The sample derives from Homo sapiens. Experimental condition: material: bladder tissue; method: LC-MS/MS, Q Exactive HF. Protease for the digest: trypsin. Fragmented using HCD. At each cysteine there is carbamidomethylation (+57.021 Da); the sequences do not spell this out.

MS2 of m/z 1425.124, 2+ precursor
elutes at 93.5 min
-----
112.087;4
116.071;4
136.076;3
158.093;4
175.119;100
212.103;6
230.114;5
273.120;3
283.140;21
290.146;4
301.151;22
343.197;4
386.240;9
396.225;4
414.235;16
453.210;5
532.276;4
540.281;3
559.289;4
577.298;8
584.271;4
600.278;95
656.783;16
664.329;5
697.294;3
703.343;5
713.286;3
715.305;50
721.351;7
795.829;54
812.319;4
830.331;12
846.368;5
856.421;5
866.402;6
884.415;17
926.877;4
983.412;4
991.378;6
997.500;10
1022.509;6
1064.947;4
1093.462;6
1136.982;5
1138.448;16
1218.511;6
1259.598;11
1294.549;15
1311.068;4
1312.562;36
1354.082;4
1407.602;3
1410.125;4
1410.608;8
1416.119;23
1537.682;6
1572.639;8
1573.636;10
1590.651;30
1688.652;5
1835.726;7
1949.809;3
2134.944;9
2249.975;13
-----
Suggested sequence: AASAIYSGYIFDYDYYRDDFYDR
Probability correct: 99%
Mods: none
Elemental formula: C133H173N29O42
Explained intensity: 89%
Bond coverage: 17 of 22
Protein match: RNA-binding protein Raly (RALY, Q9UKM9)
Residues: 104-126
Precursor neutral mass: 2848.233 Da
Ions assigned: immonium R-NH3 = 112.087; immonium Y = 136.076; y1-NH3 = 158.093; y1 = 175.119; b3-H2O = 212.103; b3 = 230.114; y2-NH3 = 273.120; b4-H2O = 283.140; y2 = 290.146; b4 = 301.151; int(ASAI) = 343.197; a5 = 386.240; b5-H2O = 396.225; b5 = 414.235; y3 = 453.210; b6-H2O = 559.289; b6 = 577.298; y4 = 600.278; b7 = 664.329; y5-H2O = 697.294; b8-H2O = 703.343; y5 = 715.305; b8 = 721.351; y11(2+) = 795.829; y6-H2O = 812.319; y6 = 830.331; a9 = 856.421; b9-H2O = 866.402; b9 = 884.415; y13(2+) = 926.877; y14(2+) = 983.412; b10 = 997.500; y15(2+) = 1064.947; y16(2+) = 1093.462; y17(2+) = 1136.982; y18(2+) = 1218.511; b12 = 1259.598; y9-H2O = 1294.549; y9 = 1312.562; y21(2+) = 1354.082; precursor-H2O(2+) = 1416.119; b14 = 1537.682; y11-H2O = 1572.639; y11-NH3 = 1573.636; y11 = 1590.651; y12-NH3 = 1688.652; y13-NH3 = 1835.726; b18 = 2134.944; b19 = 2249.975